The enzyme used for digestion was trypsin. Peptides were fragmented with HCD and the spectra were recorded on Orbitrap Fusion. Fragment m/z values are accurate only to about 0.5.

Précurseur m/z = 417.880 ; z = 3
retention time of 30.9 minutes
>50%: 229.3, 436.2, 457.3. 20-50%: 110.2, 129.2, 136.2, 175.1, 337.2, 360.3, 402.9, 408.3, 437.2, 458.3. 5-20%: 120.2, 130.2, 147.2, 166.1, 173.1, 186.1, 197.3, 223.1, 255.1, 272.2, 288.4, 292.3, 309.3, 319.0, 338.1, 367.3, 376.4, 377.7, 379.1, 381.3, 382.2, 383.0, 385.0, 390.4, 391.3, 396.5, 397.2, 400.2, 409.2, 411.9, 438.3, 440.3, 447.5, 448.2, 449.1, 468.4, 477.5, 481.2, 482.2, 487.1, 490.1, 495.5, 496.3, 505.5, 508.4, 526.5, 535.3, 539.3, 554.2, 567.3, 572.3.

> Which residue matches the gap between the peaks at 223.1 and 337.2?
For a gap of 114.1, the match is asparagine (N), with residue mass 114.0.

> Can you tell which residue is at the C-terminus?
Arginine (R).

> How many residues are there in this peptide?
11 amino acid residues.

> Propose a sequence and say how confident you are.
1. [+27.9949]-HGNVMLDPGKR | 0.85

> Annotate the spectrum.
457.3: y4
436.2: b4
229.3: y6(3+) or y4(2+)
337.2: b3
175.1: y1
360.3: y3
110.2: imm. H
437.2: b4+i
440.3: y4-NH3
567.3: b5
572.3: y5
223.1: b2
539.3: b10(2+)
166.1: b1